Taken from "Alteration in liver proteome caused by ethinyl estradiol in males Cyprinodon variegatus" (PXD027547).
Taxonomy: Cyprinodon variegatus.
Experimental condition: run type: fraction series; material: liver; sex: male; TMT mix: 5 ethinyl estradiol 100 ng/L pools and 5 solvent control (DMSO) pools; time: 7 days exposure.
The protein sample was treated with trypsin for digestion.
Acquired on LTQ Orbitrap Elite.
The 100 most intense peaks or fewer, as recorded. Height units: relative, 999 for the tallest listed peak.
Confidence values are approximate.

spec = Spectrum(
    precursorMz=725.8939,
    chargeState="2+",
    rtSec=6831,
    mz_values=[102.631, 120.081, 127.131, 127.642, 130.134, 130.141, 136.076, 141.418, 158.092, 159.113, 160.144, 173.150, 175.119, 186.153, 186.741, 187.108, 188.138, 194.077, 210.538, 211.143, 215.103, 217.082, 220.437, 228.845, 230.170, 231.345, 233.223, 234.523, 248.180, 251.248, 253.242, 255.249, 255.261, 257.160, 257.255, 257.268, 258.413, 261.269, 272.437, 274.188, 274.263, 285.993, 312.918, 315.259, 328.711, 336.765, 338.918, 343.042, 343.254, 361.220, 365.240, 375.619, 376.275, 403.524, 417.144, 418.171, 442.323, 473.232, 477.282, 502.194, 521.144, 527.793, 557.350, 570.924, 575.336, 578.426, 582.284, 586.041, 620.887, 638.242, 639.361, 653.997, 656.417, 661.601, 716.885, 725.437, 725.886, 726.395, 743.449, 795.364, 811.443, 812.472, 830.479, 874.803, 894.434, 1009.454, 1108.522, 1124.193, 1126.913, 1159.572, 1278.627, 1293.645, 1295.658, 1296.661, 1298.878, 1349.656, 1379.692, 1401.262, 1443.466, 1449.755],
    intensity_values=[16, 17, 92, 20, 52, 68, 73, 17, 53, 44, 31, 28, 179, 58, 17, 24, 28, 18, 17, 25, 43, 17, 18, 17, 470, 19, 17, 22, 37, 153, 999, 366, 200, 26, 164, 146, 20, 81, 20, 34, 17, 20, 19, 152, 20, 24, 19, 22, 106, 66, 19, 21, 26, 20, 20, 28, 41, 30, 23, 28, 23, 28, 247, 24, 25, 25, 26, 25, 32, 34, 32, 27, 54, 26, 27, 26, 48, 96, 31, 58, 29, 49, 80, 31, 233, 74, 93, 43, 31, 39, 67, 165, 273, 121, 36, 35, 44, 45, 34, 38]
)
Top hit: [TMT6plex]-IVDVSSMESVR
Reliability: 0.99
Modified residues: a TMT 6/10/11-plex tag on the N-terminus
Elemental formula: C58[13C]4H108N15[15N]O21S
Theoretical neutral mass: 1449.7700 Da
Precursor mass error: +2.2 ppm
Backbone bonds with an ion: 9 of 10
From protein: Zgc:64106 (A0A3Q2EBU8)
Residues: 99-109
Precursor neutral mass: 1449.773 Da
Residues whose order the peaks leave open: M7-E8
Identified fragments:
127.131 tag reporter
130.134 tag reporter
130.141 tag reporter
158.092 y1-NH3
175.119 y1
230.170 tag ion
257.160 y2-NH3
274.188 y2
315.259 a1
343.254 b1
361.220 y3
442.323 b2
473.232 y4-NH3
557.350 b3
656.417 b4
716.885 p-H2O++
725.886 p++
743.449 b5
795.364 y7
812.472 b6-H2O
830.479 b6
894.434 y8
1009.454 y9
1108.522 y10
1159.572 b9-H2O